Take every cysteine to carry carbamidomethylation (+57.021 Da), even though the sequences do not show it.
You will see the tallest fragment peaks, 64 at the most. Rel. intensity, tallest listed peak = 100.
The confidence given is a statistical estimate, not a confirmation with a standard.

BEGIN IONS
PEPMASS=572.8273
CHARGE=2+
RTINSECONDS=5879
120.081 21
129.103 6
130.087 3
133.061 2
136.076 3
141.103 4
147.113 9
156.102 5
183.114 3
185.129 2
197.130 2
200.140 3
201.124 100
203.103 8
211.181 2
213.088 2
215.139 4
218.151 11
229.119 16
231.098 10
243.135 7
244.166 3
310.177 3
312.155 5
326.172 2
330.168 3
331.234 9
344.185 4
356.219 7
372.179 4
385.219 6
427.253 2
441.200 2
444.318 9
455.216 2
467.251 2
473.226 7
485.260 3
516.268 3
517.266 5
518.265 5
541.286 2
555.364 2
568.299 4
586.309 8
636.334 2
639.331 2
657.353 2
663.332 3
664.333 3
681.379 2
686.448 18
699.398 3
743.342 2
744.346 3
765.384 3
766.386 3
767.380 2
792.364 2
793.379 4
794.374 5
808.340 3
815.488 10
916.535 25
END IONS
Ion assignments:
y1 +K: 147.113
y2 +A: 218.151
y3 +L: 331.234
y4 +L: 444.318
y6 +IE: 686.448
y7 +E: 815.488
y8 +T: 916.535
b2 +DI: 229.119
b3 +T: 330.168
y1-H2O: 129.103
y1-NH3: 130.087
y2-H2O: 200.140
b3-H2O: 312.155
b4-H2O: 441.200
a2: 201.124
int(LA): 185.129
int(IT-H2O): 197.130
int(TE-CO): 203.103
int(TE-H2O): 213.088
int(IT): 215.139
int(TE): 231.098
int(EI): 243.135
int(ITE-H2O): 326.172
int(ITE): 344.185
int(IEL): 356.219
int(EIE): 372.179
int(ELLA): 427.253
int(TEIE): 473.226
int(EIEL): 485.260
Candidate sequences:
- DITEIELLAK (99%)
Molecular formula: C51H89N11O18
Monoisotopic mass: 1143.6387 Da
Error: +1.2 ppm
Order not fixed by the main ion series: D1-I2, I5-E6

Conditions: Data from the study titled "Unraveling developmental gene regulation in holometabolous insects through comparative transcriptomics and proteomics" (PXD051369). Sample from Bombyx mori. Sample conditions: material: whole animal; time: pupa, day 3 post-pupation; stage: pupa. The digestion used trypsin. The instrument was Orbitrap Exploris 480, and the fragmentation method was HCD.